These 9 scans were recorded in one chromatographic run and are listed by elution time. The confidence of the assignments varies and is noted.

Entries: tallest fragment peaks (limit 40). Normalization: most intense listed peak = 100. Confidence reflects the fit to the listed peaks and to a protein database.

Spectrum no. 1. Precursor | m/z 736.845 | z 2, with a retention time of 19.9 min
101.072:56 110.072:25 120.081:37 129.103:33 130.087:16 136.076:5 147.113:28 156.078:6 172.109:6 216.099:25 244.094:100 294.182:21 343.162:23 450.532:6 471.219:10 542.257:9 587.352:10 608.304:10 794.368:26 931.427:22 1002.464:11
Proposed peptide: [Carbamidomethyl]-ADVQAHGEGQEFK (70%) / other (30%)
Interpreted peaks: 101.072: a1+ | 110.072: immonium H | 120.081: immonium F | 129.103: y1-H2O+ | 130.087: y1-NH3+ | 147.113: y1+ | 216.099: a2+ | 244.094: b2+ | 294.182: y2+ | 343.162: b3+ | 471.219: b4+ | 542.257: b5+ | 608.304: y5+ | 794.368: y7+ | 931.427: y8+ | 1002.464: y9+

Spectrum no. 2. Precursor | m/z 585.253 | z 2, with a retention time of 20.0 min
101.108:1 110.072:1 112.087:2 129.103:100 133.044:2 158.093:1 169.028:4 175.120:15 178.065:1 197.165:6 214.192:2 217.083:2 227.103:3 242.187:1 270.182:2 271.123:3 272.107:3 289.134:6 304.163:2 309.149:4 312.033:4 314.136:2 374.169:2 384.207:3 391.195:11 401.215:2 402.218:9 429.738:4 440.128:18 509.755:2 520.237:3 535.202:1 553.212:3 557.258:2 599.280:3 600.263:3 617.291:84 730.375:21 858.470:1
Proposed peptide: C[Trioxidation]C[Carbamidomethyl]KLPESER (90%)
Theoretical neutral mass: 1168.4853 Da
Bonds covered: 8 of 8
Taxon: Equus caballus
Interpreted peaks: 101.108: immonium K | 112.087: immonium R-NH3 | 133.044: immonium C(cam) | 158.093: y1-NH3+ | 175.120: y1+ | 214.192: KL-CO internal | 217.083: ES internal | 227.103: PE internal | 242.187: KL internal | 289.134: C[Carbamidomethyl]K internal | 304.163: y2+ | 309.149: y5++ | 312.033: b2+ | 314.136: PES internal | 374.169: y3-NH3+ | 391.195: y3+ | 402.218: C[Carbamidomethyl]KL internal | 429.738: y7++ | 440.128: b3+ | 509.755: y8++ | 520.237: y4+ | 535.202: b4-H2O+ | 553.212: b4+ | 599.280: y5-H2O+ | 600.263: y5-NH3+ | 617.291: y5+ | 730.375: y6+ | 858.470: y7+

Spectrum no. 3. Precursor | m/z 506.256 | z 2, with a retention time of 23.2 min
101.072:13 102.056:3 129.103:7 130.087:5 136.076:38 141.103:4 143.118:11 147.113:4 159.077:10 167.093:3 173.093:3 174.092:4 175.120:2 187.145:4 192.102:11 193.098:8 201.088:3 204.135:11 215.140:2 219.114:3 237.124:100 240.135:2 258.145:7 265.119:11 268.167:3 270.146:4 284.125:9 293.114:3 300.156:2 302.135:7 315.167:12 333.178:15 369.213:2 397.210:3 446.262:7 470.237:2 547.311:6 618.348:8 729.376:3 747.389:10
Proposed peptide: TYEATLE[Carbamidomethyl]K (75%) / other (25%)
Interpreted peaks: 102.056: immonium E | 129.103: y1-H2O+ | 130.087: y1-NH3+ | 136.076: immonium Y | 147.113: y1+ | 173.093: AT internal | 187.145: TL-CO internal | 201.088: EA internal | 215.140: TL internal | 237.124: a2+ | 265.119: b2+ | 284.125: EAT-H2O internal | 293.114: YE internal | 300.156: LE[Carbamidomethyl] internal | 302.135: EAT internal | 315.167: y2-H2O+ | 333.178: y2+ | 446.262: y3+ | 547.311: y4+ | 618.348: y5+ | 729.376: y6-H2O+ | 747.389: y6+

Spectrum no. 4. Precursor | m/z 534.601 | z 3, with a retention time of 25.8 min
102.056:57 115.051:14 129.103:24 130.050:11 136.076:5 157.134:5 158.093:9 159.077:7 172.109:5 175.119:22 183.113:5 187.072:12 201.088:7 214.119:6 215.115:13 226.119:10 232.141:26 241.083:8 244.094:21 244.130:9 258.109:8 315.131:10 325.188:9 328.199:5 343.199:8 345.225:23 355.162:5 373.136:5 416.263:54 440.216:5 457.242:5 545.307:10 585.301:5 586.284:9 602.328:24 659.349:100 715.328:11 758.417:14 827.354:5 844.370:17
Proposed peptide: DKVNEEEVGGEALGR (98%)
Theoretical neutral mass: 1600.7693 Da
Bonds covered: 13 of 14
Taxon: Equus caballus
Interpreted peaks: 102.056: immonium E | 115.051: GG internal | 158.093: y1-NH3+ | 159.077: GE-CO internal | 175.119: y1+ | 187.072: GE internal | 201.088: EA internal | 214.119: VN internal | 215.115: y2-NH3+ | 226.119: b2-H2O+ | 232.141: y2+ | 244.094: NE internal | 244.130: b2+ | 258.109: GEA internal | 315.131: GGEA internal | 325.188: b3-H2O+ | 328.199: y3-NH3+ | 343.199: b3+ | 345.225: y3+ | 373.136: NEE internal | 416.263: y4+ | 440.216: b4-NH3+ | 457.242: b4+ | 545.307: y5+ | 585.301: y6-NH3+ | 586.284: b5+ | 602.328: y6+ | 659.349: y7+ | 715.328: b6+ | 758.417: y8+ | 844.370: b7+

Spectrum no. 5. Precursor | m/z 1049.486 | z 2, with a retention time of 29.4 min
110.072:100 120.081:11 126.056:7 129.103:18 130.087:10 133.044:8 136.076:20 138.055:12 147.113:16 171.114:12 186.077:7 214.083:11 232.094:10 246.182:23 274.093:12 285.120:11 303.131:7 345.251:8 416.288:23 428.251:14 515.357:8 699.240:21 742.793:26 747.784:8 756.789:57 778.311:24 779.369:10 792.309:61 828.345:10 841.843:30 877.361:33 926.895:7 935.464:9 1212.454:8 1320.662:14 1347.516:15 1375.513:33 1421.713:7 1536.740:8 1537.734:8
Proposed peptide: SGSAC[Carbamidomethyl]VDTPEEGYHAVAVVK, carrying a sodium ion in place of a proton (+21.982 Da) at an undetermined site (90%)
Taxon: Equus caballus
Interpreted peaks: 110.072: immonium H | 129.103: y1-H2O+ | 130.087: y1-NH3+ | 133.044: immonium C(cam) | 136.076: immonium Y | 147.113: y1+ | 171.114: AV internal | 214.083: b3-H2O+ | 232.094: b3+ | 246.182: y2+ | 285.120: b4-H2O+ | 303.131: b4+ | 345.251: y3+ | 416.288: y4+ | 515.357: y5+ | 747.784: b14-H2O++ | 756.789: b14++ | 778.311: b8+ | 792.309: b15++ | 841.843: b16++ | 877.361: b17++ | 926.895: b18++ | 1212.454: b12+ | 1320.662: y12+ | 1347.516: a13+ | 1375.513: b13+ | 1421.713: y13+ | 1536.740: y14+ | 1537.734: y14+ M+1

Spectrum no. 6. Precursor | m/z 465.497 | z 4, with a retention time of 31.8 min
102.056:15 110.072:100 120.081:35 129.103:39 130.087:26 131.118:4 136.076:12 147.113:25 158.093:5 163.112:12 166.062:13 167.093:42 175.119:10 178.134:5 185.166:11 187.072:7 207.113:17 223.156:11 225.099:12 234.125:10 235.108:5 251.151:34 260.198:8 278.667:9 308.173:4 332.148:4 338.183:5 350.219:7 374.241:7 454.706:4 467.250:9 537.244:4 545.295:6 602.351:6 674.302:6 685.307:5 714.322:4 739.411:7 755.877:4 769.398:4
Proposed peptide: VLHSFGEGVH[Carbamidomethyl]HLDNLK (35%) / other (65%)
Interpreted peaks: 102.056: immonium E | 110.072: immonium H | 120.081: immonium F | 129.103: y1-H2O+ | 130.087: y1-NH3+ | 147.113: y1+ | 185.166: a2+ | 187.072: GE internal | 207.113: SF-CO internal | 223.156: LH-CO internal | 225.099: HS internal | 235.108: SF internal | 251.151: LH internal | 260.198: y2+ | 332.148: H[Carbamidomethyl]H internal | 338.183: LHS internal | 350.219: b3+ | 374.241: y3+ | 467.250: y7++ | 545.295: y9++ | 602.351: y5+ | 739.411: y6+

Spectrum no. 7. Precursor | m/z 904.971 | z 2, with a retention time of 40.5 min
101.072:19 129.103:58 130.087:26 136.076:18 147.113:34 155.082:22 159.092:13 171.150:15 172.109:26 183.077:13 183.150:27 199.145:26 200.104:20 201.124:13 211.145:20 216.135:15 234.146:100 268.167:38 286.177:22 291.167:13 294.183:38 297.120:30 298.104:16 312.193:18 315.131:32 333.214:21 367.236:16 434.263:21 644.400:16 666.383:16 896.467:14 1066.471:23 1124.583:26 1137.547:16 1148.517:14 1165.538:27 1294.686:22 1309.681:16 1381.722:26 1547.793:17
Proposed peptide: QADLSGITEEVPLTVSK + a sodium ion in place of a proton (+21.982 Da) (site open) (90%)
Interpreted peaks: 101.072: a1+ | 129.103: y1-H2O+ | 130.087: y1-NH3+ | 147.113: y1+ | 172.109: a2+ | 183.077: b2-NH3+ | 183.150: PL-CO internal | 200.104: b2+ | 201.124: LS internal | 211.145: PL internal | 216.135: y2-H2O+ | 234.146: y2+ | 294.183: PLT-H2O internal | 297.120: b3-H2O+ | 298.104: b3-NH3+ | 312.193: PLT internal | 315.131: b3+ | 333.214: y3+ | 434.263: y4+ | 644.400: y6+ | 1066.471: b10+ | 1124.583: y10+ | 1137.547: a11+ | 1148.517: b11-NH3+ | 1165.538: b11+ | 1294.686: y12+ | 1381.722: y13+

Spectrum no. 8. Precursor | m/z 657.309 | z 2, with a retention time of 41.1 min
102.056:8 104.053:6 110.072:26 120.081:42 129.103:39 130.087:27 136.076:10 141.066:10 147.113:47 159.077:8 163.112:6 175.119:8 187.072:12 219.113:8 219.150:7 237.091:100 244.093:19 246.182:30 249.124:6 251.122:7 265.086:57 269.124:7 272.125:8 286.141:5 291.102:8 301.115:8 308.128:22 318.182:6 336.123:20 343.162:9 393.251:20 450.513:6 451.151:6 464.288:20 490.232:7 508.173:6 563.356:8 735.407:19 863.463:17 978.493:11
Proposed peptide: C[Trioxidation]LADGAGDVAFVK (85%) / other (15%)
Theoretical neutral mass: 1312.5969 Da
Bonds covered: 10 of 12
Interpreted peaks: 120.081: immonium F | 129.103: y1-H2O+ | 130.087: y1-NH3+ | 147.113: y1+ | 159.077: AD-CO internal | 187.072: AD internal | 219.113: AF internal | 237.091: a2+ | 244.093: ADG internal | 246.182: y2+ | 265.086: b2+ | 272.125: GDV internal | 286.141: DVA internal | 301.115: DGAG internal | 308.128: a3+ | 318.182: VAF internal | 336.123: b3+ | 343.162: AGDV internal | 393.251: y3+ | 451.151: b4+ | 464.288: y4+ | 508.173: b5+ | 563.356: y5+ | 735.407: y7+ | 863.463: y9+ | 978.493: y10+

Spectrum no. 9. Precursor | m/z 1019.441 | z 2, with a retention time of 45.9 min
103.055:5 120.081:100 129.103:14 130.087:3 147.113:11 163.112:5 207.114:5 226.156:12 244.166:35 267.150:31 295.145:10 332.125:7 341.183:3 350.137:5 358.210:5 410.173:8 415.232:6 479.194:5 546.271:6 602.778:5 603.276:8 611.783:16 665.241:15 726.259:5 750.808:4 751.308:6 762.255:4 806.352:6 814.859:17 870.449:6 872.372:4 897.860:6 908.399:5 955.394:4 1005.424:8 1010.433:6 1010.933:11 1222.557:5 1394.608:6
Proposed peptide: no reliable match

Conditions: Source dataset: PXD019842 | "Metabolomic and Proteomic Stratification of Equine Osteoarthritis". The sample was sourced from Equus caballus. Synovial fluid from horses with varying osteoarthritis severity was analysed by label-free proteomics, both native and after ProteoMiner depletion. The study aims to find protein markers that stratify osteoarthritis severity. Conditions of this sample: material: synovial fluid; extract: native (no depletion). The proteins underwent trypsin digestion. Mass spectrometer used: Q Exactive.